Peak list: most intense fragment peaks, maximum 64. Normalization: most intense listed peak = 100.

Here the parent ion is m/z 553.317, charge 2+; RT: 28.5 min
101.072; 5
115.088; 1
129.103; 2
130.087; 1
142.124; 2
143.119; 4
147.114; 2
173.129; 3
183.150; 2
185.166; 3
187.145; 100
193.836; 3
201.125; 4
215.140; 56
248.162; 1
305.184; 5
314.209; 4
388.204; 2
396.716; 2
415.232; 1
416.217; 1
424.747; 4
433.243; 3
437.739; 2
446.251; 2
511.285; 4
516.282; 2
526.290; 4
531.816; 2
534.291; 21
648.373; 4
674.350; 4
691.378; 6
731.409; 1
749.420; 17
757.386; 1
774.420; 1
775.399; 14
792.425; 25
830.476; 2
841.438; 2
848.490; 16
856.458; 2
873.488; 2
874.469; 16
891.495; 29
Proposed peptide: TLVTR[Deamidated]TQGTK (0.98)
Share of listed intensity explained: 81% | Cleavages seen: 8 of 9 | Species: Homo sapiens | Precursor neutral mass: 1104.619 Da | Residues whose order the peaks leave open: T1-L2
Fragment annotation: 101.072 is imm Q; 129.103 is y1-H2O+; 130.087 is y1-NH3+; 147.114 is y1+; 173.129 is int VT-CO; 187.145 is a2+; 201.125 is int VT; 215.140 is b2+; 248.162 is y2+; 305.184 is y3+; 314.209 is b3+; 388.204 is y7-NH3++; 396.716 is y7++; 415.232 is y4-H2O+; 416.217 is y4-NH3+; 433.243 is y4+; 437.739 is y8-NH3++; 446.251 is y8++; 516.282 is y5-H2O+; 534.291 is y5+; 674.350 is y6-NH3+; 691.378 is y6+; 774.420 is y7-H2O+; 775.399 is y7-NH3+; 792.425 is y7+; 873.488 is y8-H2O+; 874.469 is y8-NH3+; 891.495 is y8+

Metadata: Sample origin: Homo sapiens. Recorded for this sample: material: saliva; clinical group: healthy; fraction: 7. For digestion, trypsin was used. Frag. method: HCD.